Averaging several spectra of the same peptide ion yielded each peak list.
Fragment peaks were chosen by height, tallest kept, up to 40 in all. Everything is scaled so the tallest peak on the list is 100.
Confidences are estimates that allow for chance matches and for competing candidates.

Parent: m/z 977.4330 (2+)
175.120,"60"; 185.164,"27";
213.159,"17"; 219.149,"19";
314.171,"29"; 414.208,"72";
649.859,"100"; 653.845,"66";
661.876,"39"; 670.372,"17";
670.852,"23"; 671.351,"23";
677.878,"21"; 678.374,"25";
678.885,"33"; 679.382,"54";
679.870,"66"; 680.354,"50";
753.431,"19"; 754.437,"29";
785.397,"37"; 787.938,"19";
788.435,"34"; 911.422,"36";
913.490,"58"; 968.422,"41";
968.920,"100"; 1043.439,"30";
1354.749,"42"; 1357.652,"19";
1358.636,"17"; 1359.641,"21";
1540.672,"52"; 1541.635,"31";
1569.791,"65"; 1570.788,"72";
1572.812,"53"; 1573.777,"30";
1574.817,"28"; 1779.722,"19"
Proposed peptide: RAADAAEEGGDEFHWHR
Conf.: 0.60
Runners-up: n/a
Peak identities: [(968.920, "prec-NH3²⁺"), (414.208, "b4"), (175.120, "y1"), (1540.672, "y13"), (968.422, "prec-H2O²⁺"), (911.422, "y6"), (1043.439, "b11"), (1779.722, "b16")]

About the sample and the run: The sample originates from Escherichia coli. Acquired with HCD fragmentation.